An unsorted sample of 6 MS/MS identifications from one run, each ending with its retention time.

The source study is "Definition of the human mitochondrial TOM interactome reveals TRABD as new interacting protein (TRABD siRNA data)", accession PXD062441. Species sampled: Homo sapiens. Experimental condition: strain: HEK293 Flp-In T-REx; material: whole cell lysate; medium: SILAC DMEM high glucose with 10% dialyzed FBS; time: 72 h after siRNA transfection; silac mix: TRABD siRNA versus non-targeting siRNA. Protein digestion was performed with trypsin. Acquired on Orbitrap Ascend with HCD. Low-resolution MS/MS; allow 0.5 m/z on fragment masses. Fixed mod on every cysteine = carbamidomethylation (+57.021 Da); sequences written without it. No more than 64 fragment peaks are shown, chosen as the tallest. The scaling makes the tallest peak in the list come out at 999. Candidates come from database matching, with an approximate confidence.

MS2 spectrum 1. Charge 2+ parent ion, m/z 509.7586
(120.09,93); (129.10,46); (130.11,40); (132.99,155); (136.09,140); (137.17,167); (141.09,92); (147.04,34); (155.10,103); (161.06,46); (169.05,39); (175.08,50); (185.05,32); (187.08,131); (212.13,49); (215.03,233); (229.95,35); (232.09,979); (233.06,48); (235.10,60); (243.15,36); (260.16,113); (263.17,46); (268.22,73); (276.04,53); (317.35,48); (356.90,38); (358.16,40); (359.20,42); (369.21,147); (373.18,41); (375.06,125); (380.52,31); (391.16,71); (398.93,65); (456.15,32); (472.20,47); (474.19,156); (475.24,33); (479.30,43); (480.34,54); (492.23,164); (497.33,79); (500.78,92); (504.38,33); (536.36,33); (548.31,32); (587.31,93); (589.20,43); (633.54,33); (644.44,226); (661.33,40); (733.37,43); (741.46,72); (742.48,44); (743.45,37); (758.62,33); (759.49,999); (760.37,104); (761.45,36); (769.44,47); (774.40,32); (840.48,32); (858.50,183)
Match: CVDFQTLK(+8) 0.99
What each peak is:
(120.09,93) <Imm-F>; (129.10,46) <?>; (130.11,40) <?>; (132.99,155) <a(1)>; (136.09,140) <?>; (137.17,167) <y(1)-H2O>; (141.09,92) <?>; (147.04,34) <?>; (155.10,103) <y(1)>; (161.06,46) <?>; (169.05,39) <?>; (175.08,50) <?>; (185.05,32) <?>; (187.08,131) <?>; (212.13,49) <?>; (215.03,233) <?>; (229.95,35) <?>; (232.09,979) <a(2)>; (233.06,48) <?>; (235.10,60) <?>; (243.15,36) <?>; (260.16,113) <b(2)>; (263.17,46) <?>; (268.22,73) <y(2)>; (276.04,53) <?>; (317.35,48) <?>; (356.90,38) <?>; (358.16,40) <?>; (359.20,42) <?>; (369.21,147) <y(3)>; (373.18,41) <?>; (375.06,125) <b(3)>; (380.52,31) <?>; (391.16,71) <?>; (398.93,65) <?>; (456.15,32) <?>; (472.20,47) <?>; (474.19,156) <?>; (475.24,33) <?>; (479.30,43) <y(4)-H2O>; (480.34,54) <y(4)-NH3>; (492.23,164) <?>; (497.33,79) <y(4)>; (500.78,92) <precursor-H2O 2+>; (504.38,33) <?>; (536.36,33) <?>; (548.31,32) <?>; (587.31,93) <?>; (589.20,43) <?>; (633.54,33) <?>; (644.44,226) <y(5)>; (661.33,40) <?>; (733.37,43) <b(6)-H2O>; (741.46,72) <y(6)-H2O>; (742.48,44) <?>; (743.45,37) <?>; (758.62,33) <?>; (759.49,999) <y(6)>; (760.37,104) <y(6) isotope>; (761.45,36) <?>; (769.44,47) <?>; (774.40,32) <?>; (840.48,32) <y(7)-H2O>; (858.50,183) <y(7)>
RT: 36.8 min

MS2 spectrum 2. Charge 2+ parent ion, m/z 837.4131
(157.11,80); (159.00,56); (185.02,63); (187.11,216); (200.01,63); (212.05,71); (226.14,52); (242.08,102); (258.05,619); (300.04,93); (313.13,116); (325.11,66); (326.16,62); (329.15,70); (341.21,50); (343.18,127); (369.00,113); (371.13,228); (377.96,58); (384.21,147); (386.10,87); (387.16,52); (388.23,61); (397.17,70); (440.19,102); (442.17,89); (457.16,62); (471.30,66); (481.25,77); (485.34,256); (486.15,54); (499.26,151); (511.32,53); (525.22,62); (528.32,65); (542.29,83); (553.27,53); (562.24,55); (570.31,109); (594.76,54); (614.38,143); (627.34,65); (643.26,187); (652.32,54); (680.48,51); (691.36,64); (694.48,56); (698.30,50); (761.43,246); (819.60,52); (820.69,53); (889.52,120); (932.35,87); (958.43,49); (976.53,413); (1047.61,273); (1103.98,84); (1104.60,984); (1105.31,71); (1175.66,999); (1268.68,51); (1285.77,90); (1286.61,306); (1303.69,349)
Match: ADALQAGASQFETSAAK(+8) 0.99
What each peak is:
(157.11,80) <?>; (159.00,56) <?>; (185.02,63) <?>; (187.11,216) <b(2)>; (200.01,63) <?>; (212.05,71) <?>; (226.14,52) <y(2)>; (242.08,102) <?>; (258.05,619) <b(3)>; (300.04,93) <?>; (313.13,116) <?>; (325.11,66) <?>; (326.16,62) <?>; (329.15,70) <?>; (341.21,50) <?>; (343.18,127) <a(4)>; (369.00,113) <?>; (371.13,228) <b(4)>; (377.96,58) <?>; (384.21,147) <y(4)>; (386.10,87) <?>; (387.16,52) <?>; (388.23,61) <?>; (397.17,70) <?>; (440.19,102) <?>; (442.17,89) <?>; (457.16,62) <?>; (471.30,66) <a(5)>; (481.25,77) <b(5)-H2O>; (485.34,256) <y(5)>; (486.15,54) <y(5) isotope>; (499.26,151) <b(5)>; (511.32,53) <?>; (525.22,62) <?>; (528.32,65) <?>; (542.29,83) <a(6)>; (553.27,53) <b(6)-NH3>; (562.24,55) <?>; (570.31,109) <b(6)>; (594.76,54) <?>; (614.38,143) <y(6)>; (627.34,65) <b(7)>; (643.26,187) <?>; (652.32,54) <y(13) 2+>; (680.48,51) <b(8)-H2O>; (691.36,64) <?>; (694.48,56) <?>; (698.30,50) <b(8)>; (761.43,246) <y(7)>; (819.60,52) <?>; (820.69,53) <?>; (889.52,120) <y(8)>; (932.35,87) <?>; (958.43,49) <y(9)-H2O>; (976.53,413) <y(9)>; (1047.61,273) <y(10)>; (1103.98,84) <?>; (1104.60,984) <y(11)>; (1105.31,71) <?>; (1175.66,999) <y(12)>; (1268.68,51) <?>; (1285.77,90) <?>; (1286.61,306) <y(13)-NH3>; (1303.69,349) <y(13)>
RT: 42.7 min

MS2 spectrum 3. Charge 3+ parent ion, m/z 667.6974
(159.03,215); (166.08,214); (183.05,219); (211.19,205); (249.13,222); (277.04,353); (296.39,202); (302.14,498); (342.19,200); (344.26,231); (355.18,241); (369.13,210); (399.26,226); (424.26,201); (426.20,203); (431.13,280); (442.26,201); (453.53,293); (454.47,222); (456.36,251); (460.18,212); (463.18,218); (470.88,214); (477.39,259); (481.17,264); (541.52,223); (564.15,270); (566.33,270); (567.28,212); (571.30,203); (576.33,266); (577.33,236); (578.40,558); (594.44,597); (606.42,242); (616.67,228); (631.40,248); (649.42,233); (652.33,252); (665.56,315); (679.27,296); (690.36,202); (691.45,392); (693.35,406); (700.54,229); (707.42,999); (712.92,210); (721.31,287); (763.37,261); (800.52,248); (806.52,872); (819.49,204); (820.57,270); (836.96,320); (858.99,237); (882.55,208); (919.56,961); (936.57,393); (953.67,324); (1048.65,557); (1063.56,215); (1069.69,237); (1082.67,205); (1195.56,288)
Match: IPPNATLVFEVELFEFK(+8) 0.99
What each peak is:
(159.03,215) <?>; (166.08,214) <?>; (183.05,219) <?>; (211.19,205) <b(2)>; (249.13,222) <?>; (277.04,353) <?>; (296.39,202) <?>; (302.14,498) <y(2)>; (342.19,200) <?>; (344.26,231) <?>; (355.18,241) <?>; (369.13,210) <?>; (399.26,226) <?>; (424.26,201) <?>; (426.20,203) <?>; (431.13,280) <y(3)>; (442.26,201) <?>; (453.53,293) <?>; (454.47,222) <?>; (456.36,251) <?>; (460.18,212) <?>; (463.18,218) <?>; (470.88,214) <?>; (477.39,259) <b(9) 2+>; (481.17,264) <?>; (541.52,223) <?>; (564.15,270) <?>; (566.33,270) <?>; (567.28,212) <?>; (571.30,203) <?>; (576.33,266) <b(6)-H2O>; (577.33,236) <?>; (578.40,558) <y(4)>; (594.44,597) <b(6)>; (606.42,242) <?>; (616.67,228) <?>; (631.40,248) <?>; (649.42,233) <?>; (652.33,252) <?>; (665.56,315) <?>; (679.27,296) <?>; (690.36,202) <b(7)-NH3>; (691.45,392) <y(5)>; (693.35,406) <?>; (700.54,229) <?>; (707.42,999) <b(7)>; (712.92,210) <?>; (721.31,287) <?>; (763.37,261) <?>; (800.52,248) <?>; (806.52,872) <b(8)>; (819.49,204) <?>; (820.57,270) <y(6)>; (836.96,320) <?>; (858.99,237) <?>; (882.55,208) <?>; (919.56,961) <y(7)>; (936.57,393) <?>; (953.67,324) <b(9)>; (1048.65,557) <y(8)>; (1063.56,215) <?>; (1069.69,237) <?>; (1082.67,205) <b(10)>; (1195.56,288) <y(9)>
RT: 74.3 min

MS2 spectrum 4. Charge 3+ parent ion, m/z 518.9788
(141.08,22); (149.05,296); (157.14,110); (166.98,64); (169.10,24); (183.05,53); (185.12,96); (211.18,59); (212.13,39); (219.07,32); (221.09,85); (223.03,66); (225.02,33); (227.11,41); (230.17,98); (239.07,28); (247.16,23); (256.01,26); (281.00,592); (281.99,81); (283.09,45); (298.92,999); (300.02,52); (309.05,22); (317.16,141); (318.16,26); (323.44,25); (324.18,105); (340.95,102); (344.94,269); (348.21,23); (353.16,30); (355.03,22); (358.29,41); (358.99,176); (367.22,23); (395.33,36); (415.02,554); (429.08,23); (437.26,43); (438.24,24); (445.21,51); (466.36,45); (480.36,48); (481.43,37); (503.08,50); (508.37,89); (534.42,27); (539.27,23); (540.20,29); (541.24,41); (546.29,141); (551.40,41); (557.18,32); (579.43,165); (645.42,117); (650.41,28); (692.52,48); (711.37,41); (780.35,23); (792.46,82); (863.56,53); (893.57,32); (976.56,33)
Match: ALAPLLLAFVTKPNS 0.99
What each peak is:
(141.08,22) <?>; (149.05,296) <?>; (157.14,110) <a(2)>; (166.98,64) <?>; (169.10,24) <?>; (183.05,53) <?>; (185.12,96) <b(2)>; (211.18,59) <?>; (212.13,39) <?>; (219.07,32) <?>; (221.09,85) <?>; (223.03,66) <?>; (225.02,33) <?>; (227.11,41) <?>; (230.17,98) <?>; (239.07,28) <?>; (247.16,23) <?>; (256.01,26) <?>; (281.00,592) <?>; (281.99,81) <?>; (283.09,45) <?>; (298.92,999) <?>; (300.02,52) <?>; (309.05,22) <?>; (317.16,141) <y(3)>; (318.16,26) <?>; (323.44,25) <?>; (324.18,105) <?>; (340.95,102) <?>; (344.94,269) <?>; (348.21,23) <?>; (353.16,30) <b(4)>; (355.03,22) <?>; (358.29,41) <?>; (358.99,176) <?>; (367.22,23) <?>; (395.33,36) <?>; (415.02,554) <?>; (429.08,23) <?>; (437.26,43) <?>; (438.24,24) <?>; (445.21,51) <y(4)>; (466.36,45) <b(5)>; (480.36,48) <?>; (481.43,37) <?>; (503.08,50) <?>; (508.37,89) <?>; (534.42,27) <?>; (539.27,23) <?>; (540.20,29) <?>; (541.24,41) <?>; (546.29,141) <y(5)>; (551.40,41) <?>; (557.18,32) <?>; (579.43,165) <b(6)>; (645.42,117) <y(6)>; (650.41,28) <y(12) 2+>; (692.52,48) <b(7)>; (711.37,41) <?>; (780.35,23) <?>; (792.46,82) <y(7)>; (863.56,53) <y(8)>; (893.57,32) <?>; (976.56,33) <y(9)>
RT: 72.5 min

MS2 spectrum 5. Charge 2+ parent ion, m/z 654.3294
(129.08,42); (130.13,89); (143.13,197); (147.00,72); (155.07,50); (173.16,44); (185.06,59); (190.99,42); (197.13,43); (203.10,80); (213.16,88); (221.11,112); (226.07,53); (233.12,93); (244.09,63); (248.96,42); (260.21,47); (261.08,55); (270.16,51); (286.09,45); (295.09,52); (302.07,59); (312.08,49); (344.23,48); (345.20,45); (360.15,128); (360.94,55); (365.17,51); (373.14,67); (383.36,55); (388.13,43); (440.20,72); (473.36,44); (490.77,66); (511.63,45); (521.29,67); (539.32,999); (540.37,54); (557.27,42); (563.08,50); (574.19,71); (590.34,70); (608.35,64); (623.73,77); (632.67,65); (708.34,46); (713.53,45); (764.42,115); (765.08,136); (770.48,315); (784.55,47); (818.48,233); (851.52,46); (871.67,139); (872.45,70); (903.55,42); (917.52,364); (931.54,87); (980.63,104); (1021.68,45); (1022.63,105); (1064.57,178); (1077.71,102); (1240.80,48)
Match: AATFFGCIGIDK(+8) 0.99
What each peak is:
(129.08,42) <?>; (130.13,89) <?>; (143.13,197) <b(2)>; (147.00,72) <?>; (155.07,50) <y(1)>; (173.16,44) <?>; (185.06,59) <?>; (190.99,42) <?>; (197.13,43) <?>; (203.10,80) <?>; (213.16,88) <?>; (221.11,112) <?>; (226.07,53) <b(3)-H2O>; (233.12,93) <?>; (244.09,63) <b(3)>; (248.96,42) <?>; (260.21,47) <?>; (261.08,55) <?>; (270.16,51) <y(2)>; (286.09,45) <?>; (295.09,52) <?>; (302.07,59) <?>; (312.08,49) <?>; (344.23,48) <?>; (345.20,45) <?>; (360.15,128) <?>; (360.94,55) <?>; (365.17,51) <y(3)-H2O>; (373.14,67) <b(4)-H2O>; (383.36,55) <y(3)>; (388.13,43) <?>; (440.20,72) <y(4)>; (473.36,44) <?>; (490.77,66) <?>; (511.63,45) <?>; (521.29,67) <b(5)-NH3>; (539.32,999) <?>; (540.37,54) <?>; (557.27,42) <?>; (563.08,50) <?>; (574.19,71) <?>; (590.34,70) <?>; (608.35,64) <?>; (623.73,77) <?>; (632.67,65) <?>; (708.34,46) <?>; (713.53,45) <y(6)>; (764.42,115) <?>; (765.08,136) <?>; (770.48,315) <y(7)>; (784.55,47) <?>; (818.48,233) <?>; (851.52,46) <?>; (871.67,139) <?>; (872.45,70) <?>; (903.55,42) <?>; (917.52,364) <y(8)>; (931.54,87) <?>; (980.63,104) <?>; (1021.68,45) <?>; (1022.63,105) <?>; (1064.57,178) <y(9)>; (1077.71,102) <?>; (1240.80,48) <?>
RT: 60.0 min

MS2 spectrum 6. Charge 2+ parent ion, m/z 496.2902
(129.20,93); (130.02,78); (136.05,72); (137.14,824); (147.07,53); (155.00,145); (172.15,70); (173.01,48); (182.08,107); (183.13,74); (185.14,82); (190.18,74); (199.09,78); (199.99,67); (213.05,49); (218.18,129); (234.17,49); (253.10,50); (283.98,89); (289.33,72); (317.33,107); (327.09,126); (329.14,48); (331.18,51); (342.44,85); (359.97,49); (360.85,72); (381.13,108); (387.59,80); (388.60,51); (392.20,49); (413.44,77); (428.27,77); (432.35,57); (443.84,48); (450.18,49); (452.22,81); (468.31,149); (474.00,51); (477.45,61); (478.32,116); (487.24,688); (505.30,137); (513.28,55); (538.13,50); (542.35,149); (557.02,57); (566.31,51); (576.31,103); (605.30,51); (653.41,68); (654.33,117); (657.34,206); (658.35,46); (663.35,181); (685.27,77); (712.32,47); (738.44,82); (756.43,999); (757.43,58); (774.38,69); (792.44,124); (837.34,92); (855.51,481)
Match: K(+8)VVDNTTAK(+8) 0.99
What each peak is:
(129.20,93) <?>; (130.02,78) <?>; (136.05,72) <?>; (137.14,824) <y(1)-H2O>; (147.07,53) <?>; (155.00,145) <y(1)>; (172.15,70) <?>; (173.01,48) <?>; (182.08,107) <?>; (183.13,74) <?>; (185.14,82) <?>; (190.18,74) <?>; (199.09,78) <?>; (199.99,67) <?>; (213.05,49) <?>; (218.18,129) <b(2)-H2O>; (234.17,49) <?>; (253.10,50) <?>; (283.98,89) <?>; (289.33,72) <?>; (317.33,107) <b(3)-H2O>; (327.09,126) <y(3)>; (329.14,48) <y(6) 2+>; (331.18,51) <?>; (342.44,85) <?>; (359.97,49) <?>; (360.85,72) <?>; (381.13,108) <?>; (387.59,80) <?>; (388.60,51) <?>; (392.20,49) <?>; (413.44,77) <?>; (428.27,77) <?>; (432.35,57) <b(4)-H2O>; (443.84,48) <?>; (450.18,49) <?>; (452.22,81) <?>; (468.31,149) <?>; (474.00,51) <?>; (477.45,61) <?>; (478.32,116) <?>; (487.24,688) <precursor-H2O 2+>; (505.30,137) <?>; (513.28,55) <?>; (538.13,50) <?>; (542.35,149) <y(5)>; (557.02,57) <?>; (566.31,51) <?>; (576.31,103) <?>; (605.30,51) <?>; (653.41,68) <?>; (654.33,117) <?>; (657.34,206) <y(6)>; (658.35,46) <y(6) isotope>; (663.35,181) <?>; (685.27,77) <?>; (712.32,47) <?>; (738.44,82) <y(7)-H2O or a(7)>; (756.43,999) <y(7)>; (757.43,58) <y(7) isotope>; (774.38,69) <?>; (792.44,124) <?>; (837.34,92) <?>; (855.51,481) <y(8)>
RT: 10.5 min